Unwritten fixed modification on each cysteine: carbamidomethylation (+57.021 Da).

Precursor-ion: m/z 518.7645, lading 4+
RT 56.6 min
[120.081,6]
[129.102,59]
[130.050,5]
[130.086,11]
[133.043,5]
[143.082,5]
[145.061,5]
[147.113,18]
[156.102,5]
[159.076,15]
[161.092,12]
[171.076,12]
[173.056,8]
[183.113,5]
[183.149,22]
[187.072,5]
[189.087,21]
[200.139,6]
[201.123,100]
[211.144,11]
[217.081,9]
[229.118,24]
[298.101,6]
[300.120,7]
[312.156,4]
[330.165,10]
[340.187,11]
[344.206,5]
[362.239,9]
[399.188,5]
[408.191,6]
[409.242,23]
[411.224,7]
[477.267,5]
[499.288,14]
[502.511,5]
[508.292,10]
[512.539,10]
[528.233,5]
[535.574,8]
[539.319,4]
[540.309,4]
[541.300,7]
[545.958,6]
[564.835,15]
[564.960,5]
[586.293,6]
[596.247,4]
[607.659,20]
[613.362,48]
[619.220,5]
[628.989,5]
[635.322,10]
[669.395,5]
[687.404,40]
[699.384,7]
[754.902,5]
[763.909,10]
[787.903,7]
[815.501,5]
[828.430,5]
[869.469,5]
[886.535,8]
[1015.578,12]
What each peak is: 147.113 = y1 +K; 362.239 = y3 +SK; 477.267 = y4 +D; 687.404 = y6 +PL; 344.206 = y6++; 815.501 = y7 +K; 886.535 = y8 +A; 1015.578 = y9 +E; 508.292 = y9++; 564.835 = y10++ +L; 613.362 = y11++ +P; 409.242 = y11+++; 699.384 = y13++ +GD; 763.909 = y14++ +E; 828.430 = y15++ +E; 229.118 = b2 +DI; 330.165 = b3 +T; 129.102 = y1-H2O; 130.086 = y1-NH3; 669.395 = y6-H2O; 499.288 = y9-H2O++; 754.902 = y14-H2O++; 312.156 = b3-H2O; 399.188 = b4-H2O; 528.233 = b5-H2O; 201.123 = a2; 145.061 = internal GD-CO; 159.076 = internal EG-CO; 161.092 = internal TS-CO; 171.076 = internal TS-H2O; 173.056 = internal GD; 183.149 = internal PL-CO; 187.072 = internal EG; 189.087 = internal TS; 200.139 = internal AK; 211.144 = internal PL; 217.081 = internal SE; 340.187 = internal PLE; 411.224 = internal PLEA; 539.319 = internal PLEAK; 541.300 = internal PLDSK
Assignment: DITSEEGDPLEAKPLDSKK
Reliability: 0.99
Other candidates: n/a
Modified residues: none
Chemical formula: C88H146N22O35
Calculated monoisotopic mass: 2071.0321 Da
Share of listed intensity explained: 80%
Cleavages seen: 14 of 18

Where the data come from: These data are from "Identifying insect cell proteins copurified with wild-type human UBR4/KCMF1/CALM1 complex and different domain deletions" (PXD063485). Organism: Trichoplusia ni. Conditions of this sample: strain: High Five cells; material: purified recombinant human UBR4/KCMF1/CALM1 complex with copurified insect proteins; extract: HisTrap affinity and size-exclusion purification. Digestion was done with trypsin. Which instrument and fragmentation? Orbitrap Exploris 480 and HCD.